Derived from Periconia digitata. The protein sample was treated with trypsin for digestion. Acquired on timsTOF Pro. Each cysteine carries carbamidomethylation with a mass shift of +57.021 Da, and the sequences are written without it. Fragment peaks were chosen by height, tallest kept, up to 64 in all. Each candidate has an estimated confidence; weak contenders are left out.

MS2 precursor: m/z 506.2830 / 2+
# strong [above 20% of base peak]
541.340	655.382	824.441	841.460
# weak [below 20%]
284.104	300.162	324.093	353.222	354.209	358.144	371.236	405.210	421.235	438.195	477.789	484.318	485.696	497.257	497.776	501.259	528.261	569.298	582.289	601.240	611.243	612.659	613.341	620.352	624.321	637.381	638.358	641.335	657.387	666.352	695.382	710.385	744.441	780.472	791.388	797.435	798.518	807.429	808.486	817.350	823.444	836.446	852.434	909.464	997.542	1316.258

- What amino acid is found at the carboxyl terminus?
  Arginine (R)

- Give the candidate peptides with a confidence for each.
  GLWNGLPVR - very strong

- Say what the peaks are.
  371.236 → y3 +PVR
484.318 → y4 +L
541.340 → y5 +G
655.382 → y6 +N
841.460 → y7 +W
421.235 → y7(2+)
641.335 → b6
354.209 → y3-NH3
638.358 → y6-NH3
824.441 → y7-NH3
613.341 → a6
497.776 → prec-NH3(2+)

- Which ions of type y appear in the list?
  y3, y4, y5, y6 and y7.

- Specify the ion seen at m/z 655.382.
  You are looking at y6 at m/z 655.382, which corresponds to the last 6 residues (NGLPVR), charge 1+.

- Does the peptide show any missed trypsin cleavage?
  It has none.

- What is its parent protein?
  Mitochondrial phosphate carrier protein 2 (PDIGIT_LOCUS2188, A0A9W4U687), residues 341 to 349; it is shared, with other genes numbering 1.